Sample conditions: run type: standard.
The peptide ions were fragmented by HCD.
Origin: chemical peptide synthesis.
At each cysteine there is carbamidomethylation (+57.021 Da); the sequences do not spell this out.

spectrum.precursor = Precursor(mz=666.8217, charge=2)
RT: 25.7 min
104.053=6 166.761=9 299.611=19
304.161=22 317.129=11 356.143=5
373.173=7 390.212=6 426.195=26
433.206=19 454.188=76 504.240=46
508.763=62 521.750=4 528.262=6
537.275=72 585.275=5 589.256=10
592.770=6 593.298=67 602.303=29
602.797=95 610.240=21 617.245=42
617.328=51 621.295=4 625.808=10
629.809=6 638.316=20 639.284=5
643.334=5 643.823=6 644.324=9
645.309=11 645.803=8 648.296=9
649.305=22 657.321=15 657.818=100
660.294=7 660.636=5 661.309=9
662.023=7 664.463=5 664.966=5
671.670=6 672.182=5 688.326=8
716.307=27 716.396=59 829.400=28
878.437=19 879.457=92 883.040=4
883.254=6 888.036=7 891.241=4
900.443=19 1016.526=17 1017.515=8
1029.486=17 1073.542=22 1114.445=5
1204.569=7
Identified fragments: 104.05 immonium M; 304.16 y2; 317.13 b4; 426.20 a5; 433.21 y3; 454.19 b5; 504.24 y4; 508.76 y8++; 537.28 y9++; 589.26 a6; 593.30 b11++; 602.80 y10++; 617.25 b6; 617.33 y5; 638.32 y11++; 657.82 p-H2O++; 716.40 y6; 829.40 b8; 879.46 y7; 900.44 b9; 1016.53 y8; 1029.49 b10; 1073.54 y9; 1204.57 y10
Putative peptide: GAMGHYVLAERE
How sure: high, 99%
Elemental formula: C57H89N17O18S; Monoisotopic mass: 1331.6292 Da; Explained intensity: 73%; Cleavages seen: 11 of 11